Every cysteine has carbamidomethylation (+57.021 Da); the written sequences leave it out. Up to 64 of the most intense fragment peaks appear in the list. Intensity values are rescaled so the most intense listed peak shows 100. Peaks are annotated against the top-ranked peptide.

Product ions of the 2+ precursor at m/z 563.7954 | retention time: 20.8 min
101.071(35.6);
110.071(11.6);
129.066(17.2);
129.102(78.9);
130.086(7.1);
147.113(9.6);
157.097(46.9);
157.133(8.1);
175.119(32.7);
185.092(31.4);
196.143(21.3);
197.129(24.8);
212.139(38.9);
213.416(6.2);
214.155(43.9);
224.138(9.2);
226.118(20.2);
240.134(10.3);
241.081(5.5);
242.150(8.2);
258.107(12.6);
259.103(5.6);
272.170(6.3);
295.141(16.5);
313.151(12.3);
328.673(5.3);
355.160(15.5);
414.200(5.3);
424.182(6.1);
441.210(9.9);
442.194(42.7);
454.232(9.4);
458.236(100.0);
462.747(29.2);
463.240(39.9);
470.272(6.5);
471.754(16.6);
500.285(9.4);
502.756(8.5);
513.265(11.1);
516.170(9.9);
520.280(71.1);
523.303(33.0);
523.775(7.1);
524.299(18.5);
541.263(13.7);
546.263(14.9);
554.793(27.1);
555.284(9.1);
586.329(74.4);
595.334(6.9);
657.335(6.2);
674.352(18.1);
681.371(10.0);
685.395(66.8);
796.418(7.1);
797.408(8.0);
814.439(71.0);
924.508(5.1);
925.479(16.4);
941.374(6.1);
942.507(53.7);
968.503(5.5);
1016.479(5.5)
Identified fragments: y1 +R at 175.119, y4 +PGE at 458.236, y5 +K at 586.329, y6 +V at 685.395, y7 +E at 814.439, y8 +Q at 942.507, y8^2 at 471.754, y9^2 +P at 520.280, b2 +SP at 185.092, b3 +Q at 313.151, b4 +E at 442.194, b5 +V at 541.263, y4-17 at 441.210, y7-17 at 797.408, y8-17 at 925.479, y8-18^2 at 462.747, y8-17^2 at 463.240, b3-18 at 295.141, b4-18 at 424.182, a2 at 157.097, a4 at 414.200, a5 at 513.265, precursor-18^2 at 554.793, precursor-17^2 at 555.284, internal PQ at 226.118, internal QE at 258.107, internal PQE at 355.160, internal PQEV at 454.232, immonium Q at 101.071
Peptide call: SPQEVKPGER
Reliability: 0.99
Chemical formula: C47H79N15O17
Precursor mass error: -1.4 ppm
Matched intensity: 65%
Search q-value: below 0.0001
Species: Mus musculus
Order taken from the database: P7-E9

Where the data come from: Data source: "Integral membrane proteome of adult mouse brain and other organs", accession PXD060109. The sample originates from Mus musculus. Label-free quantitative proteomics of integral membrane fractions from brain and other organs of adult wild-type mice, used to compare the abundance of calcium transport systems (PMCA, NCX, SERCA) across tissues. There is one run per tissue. Experimental condition: genotype: wild type; material: lung; extract: integral membrane fraction (carbonate-extracted); time: adult. Proteolysis was carried out with trypsin.